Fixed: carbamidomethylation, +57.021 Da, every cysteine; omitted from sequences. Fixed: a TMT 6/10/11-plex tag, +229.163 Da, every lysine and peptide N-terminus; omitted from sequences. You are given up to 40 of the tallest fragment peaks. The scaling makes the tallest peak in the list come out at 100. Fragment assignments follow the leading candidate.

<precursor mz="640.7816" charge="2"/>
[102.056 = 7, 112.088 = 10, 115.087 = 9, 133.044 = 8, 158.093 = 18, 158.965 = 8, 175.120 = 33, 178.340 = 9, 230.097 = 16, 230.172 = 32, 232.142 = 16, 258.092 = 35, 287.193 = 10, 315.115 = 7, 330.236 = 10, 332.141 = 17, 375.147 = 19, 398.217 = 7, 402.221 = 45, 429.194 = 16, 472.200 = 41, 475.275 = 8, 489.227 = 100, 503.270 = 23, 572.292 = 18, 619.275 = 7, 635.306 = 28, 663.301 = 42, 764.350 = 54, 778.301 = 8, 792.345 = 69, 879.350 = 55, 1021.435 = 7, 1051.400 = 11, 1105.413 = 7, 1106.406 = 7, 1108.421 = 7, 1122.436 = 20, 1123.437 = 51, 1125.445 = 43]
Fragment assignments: 102.056 imm(E); 112.088 imm(R-NH3); 133.044 imm(C(cam)); 158.093 y1-NH3+; 175.120 y1+; 230.097 internal-PC-CO; 230.172 cleaved tag; 232.142 y2+; 258.092 internal-PC; 287.193 b1+; 315.115 internal-PCG; 375.147 y3-NH3+; 402.221 b2+; 472.200 y4-NH3+; 475.275 a3+; 489.227 y4+; 503.270 b3+; 635.306 a4+; 663.301 b4+; 764.350 a5+; 778.301 y6+; 792.345 b5+; 879.350 y7+
Peptide: GDTCEPCGR
How sure: 99%
PTMs: only the fixed ones | Formula: C46[13C]4H82N15[15N]O19S2 | Mass error: -0.1 ppm | Matched intensity: 73% | Bond coverage: 7 of 8 | Precursor neutral mass: 1279.549 Da | Stretches of unproven order: P6-C7

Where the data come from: Species in the dataset: Homo sapiens and Rattus norvegicus. Peptides were produced with trypsin as the protease. MS instrument: Orbitrap Fusion Lumos | fragmentation: HCD.